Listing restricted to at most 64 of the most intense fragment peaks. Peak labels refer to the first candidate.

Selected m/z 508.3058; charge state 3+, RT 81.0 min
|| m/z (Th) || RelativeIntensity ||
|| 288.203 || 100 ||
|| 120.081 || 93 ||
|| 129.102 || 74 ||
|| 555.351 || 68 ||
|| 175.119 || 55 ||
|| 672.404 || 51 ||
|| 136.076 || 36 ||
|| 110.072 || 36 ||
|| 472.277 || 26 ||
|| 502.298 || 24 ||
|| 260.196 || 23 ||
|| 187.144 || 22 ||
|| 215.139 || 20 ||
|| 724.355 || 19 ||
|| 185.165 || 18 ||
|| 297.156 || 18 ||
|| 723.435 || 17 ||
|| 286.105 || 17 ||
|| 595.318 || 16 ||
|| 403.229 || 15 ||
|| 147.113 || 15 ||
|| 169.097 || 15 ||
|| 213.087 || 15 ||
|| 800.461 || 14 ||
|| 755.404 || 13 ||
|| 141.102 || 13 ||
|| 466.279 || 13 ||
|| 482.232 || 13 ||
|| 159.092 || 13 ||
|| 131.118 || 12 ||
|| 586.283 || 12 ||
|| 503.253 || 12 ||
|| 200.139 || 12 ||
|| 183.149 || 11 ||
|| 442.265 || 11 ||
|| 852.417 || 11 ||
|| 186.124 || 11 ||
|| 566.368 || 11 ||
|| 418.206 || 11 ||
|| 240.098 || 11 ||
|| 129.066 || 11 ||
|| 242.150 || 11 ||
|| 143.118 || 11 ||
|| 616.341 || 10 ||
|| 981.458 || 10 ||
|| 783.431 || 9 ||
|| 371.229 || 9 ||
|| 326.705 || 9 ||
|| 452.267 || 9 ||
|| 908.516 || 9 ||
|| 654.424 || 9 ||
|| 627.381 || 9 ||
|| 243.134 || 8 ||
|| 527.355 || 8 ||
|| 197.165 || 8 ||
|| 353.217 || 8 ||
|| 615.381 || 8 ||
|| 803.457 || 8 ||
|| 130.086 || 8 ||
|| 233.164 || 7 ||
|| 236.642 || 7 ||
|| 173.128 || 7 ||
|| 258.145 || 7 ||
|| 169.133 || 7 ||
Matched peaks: {"y1 +R": 175.119, "y2 +I": 288.203, "y3 +D": 403.229, "y4 +V": 502.298, "y5 +I": 615.381, "y6 +G": 672.404, "y7 +Q": 800.461, "b2 +KE": 258.145, "b3 +I": 371.229, "b4 +A": 442.265, "b5 +I": 555.351, "b6^2+ +P": 326.705, "b7 +A": 723.435, "b9 +QG": 908.516, "y7-17": 783.431, "b3-18": 353.217, "a5": 527.355, "int. PAQ": 297.156}
Candidates:
  KEIAIPAQGIVDIR	99%
Molecular formula: C68H119N19O20
Monoisotopic mass: 1521.8879 Da
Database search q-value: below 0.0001
Protein match: Transcriptional activator protein Pur-alpha (NEMVEDRAFT_v1g52380, A7S9M7)
Residues: 122-135
Taxon: Nematostella vectensis
Precursor neutral mass: 1521.896 Da
Residues the ladder does not order: K1-E2

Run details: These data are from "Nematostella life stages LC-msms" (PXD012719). Biological source: Nematostella vectensis. Cleaved with trypsin. Spectra were recorded on Q Exactive using HCD fragmentation.